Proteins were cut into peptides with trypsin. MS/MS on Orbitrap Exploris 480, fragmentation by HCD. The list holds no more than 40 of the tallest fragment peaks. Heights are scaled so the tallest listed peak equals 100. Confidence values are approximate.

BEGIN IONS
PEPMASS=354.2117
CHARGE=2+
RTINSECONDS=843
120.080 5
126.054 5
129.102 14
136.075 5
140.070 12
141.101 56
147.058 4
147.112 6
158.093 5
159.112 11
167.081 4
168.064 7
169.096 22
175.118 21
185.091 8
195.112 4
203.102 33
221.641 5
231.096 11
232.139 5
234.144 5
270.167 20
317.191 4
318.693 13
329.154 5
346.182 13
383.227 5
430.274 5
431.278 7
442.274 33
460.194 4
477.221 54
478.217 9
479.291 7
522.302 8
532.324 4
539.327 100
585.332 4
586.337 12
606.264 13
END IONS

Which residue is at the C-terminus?
Arginine [R].

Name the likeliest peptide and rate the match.
APPPVAR
ID confidence: probable
Not ruled out: nothing close

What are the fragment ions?
m/z 141.10: a_2
m/z 158.09: y_1-17
m/z 169.10: b_2
m/z 175.12: y_1
m/z 195.11: PP internal
m/z 221.64: y_4^2
m/z 270.17: y_5^2
m/z 318.69: y_6^2
m/z 442.27: y_4
m/z 522.30: y_5-17
m/z 539.33: y_5

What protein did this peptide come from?
NHS-like protein 3 (NHSL3, Q9P206), residues 962 to 968.

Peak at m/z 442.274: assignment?
m/z 442.274 is identified as y_4, representing the last 4 residues (PVAR), charge 1+.

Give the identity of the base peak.
Ion y_5 is the peak at m/z 539.327: the last 5 residues (PPVAR), charge 1+.